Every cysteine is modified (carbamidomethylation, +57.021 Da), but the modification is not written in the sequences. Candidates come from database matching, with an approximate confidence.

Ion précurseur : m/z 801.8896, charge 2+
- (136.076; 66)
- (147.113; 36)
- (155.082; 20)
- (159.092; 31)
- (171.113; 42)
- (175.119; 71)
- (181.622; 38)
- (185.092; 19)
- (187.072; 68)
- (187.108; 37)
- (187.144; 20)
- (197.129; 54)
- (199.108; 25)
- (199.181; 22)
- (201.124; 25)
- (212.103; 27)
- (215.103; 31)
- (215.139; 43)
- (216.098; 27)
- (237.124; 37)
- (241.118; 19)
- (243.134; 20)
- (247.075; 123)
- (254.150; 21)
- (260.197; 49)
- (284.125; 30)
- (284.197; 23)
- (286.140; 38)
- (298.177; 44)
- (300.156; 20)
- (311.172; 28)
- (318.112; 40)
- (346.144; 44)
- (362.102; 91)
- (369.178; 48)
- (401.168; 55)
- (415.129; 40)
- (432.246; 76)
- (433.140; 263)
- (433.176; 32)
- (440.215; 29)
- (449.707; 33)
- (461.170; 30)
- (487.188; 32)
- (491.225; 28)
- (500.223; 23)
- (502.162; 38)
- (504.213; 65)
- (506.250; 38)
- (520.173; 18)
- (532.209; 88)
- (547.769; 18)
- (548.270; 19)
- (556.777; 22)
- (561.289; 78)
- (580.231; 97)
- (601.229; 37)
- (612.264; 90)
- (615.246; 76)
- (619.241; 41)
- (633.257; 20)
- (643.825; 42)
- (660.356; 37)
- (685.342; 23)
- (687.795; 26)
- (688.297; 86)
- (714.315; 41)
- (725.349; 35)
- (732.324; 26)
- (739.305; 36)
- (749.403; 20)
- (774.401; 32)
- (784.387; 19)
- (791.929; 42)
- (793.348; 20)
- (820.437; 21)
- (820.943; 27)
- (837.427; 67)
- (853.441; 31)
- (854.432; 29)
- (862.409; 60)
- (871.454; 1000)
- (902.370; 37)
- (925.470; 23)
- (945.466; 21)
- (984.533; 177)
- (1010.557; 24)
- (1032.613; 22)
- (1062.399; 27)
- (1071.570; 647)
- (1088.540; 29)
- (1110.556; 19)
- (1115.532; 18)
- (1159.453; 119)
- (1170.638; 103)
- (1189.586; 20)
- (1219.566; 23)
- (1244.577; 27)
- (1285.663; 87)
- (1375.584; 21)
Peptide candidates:
* ADMDVSLPNVEGDLK, firm
PTMs: none | Error: +2.5 ppm | Share of listed intensity explained: 64% | Backbone bonds with an ion: 12 of 14 | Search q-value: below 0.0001 | Residues whose order the peaks leave open: A1-D2, G12-D13
Marked peaks: 147.113 = y1; 187.072 = b2; 187.108 = VS internal; 201.124 = SL internal; 212.103 = PN internal; 215.103 = DV internal; 247.075 = DM internal; 260.197 = y2; 286.140 = VEG internal; 298.177 = SLP internal; 311.172 = PNV internal; 318.112 = b3; 346.144 = MDV internal; 362.102 = DMD internal; 401.168 = VEGD internal; 415.129 = b4-H2O; 432.246 = y4; 433.140 = b4; 433.176 = MDVS internal; 440.215 = PNVE internal; 461.170 = DMDV internal; 504.213 = a5; 532.209 = b5; 561.289 = y5; 601.229 = b6-H2O; 612.264 = PNVEGD internal; 619.241 = b6; 660.356 = y6; 714.315 = b7-H2O; 732.324 = b7; 774.401 = y7; 853.441 = y8-H2O; 854.432 = y8-NH3; 871.454 = y8; 984.533 = y9; 1071.570 = y10; 1170.638 = y11; 1285.663 = y12

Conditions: The sample was prepared from Cricetulus griseus. Recorded for this sample: strain: CHO-K1GS (non-antibody producing); material: cell pellet; medium: CD FortiCHO with 4 mM L-glutamine; treatment: cycloheximide before harvest; dose: 100 µg/ml for 5 min; time: 96 h (exponential phase). Proteins were proteolysed with trypsin. Setup: Orbitrap Eclipse, HCD.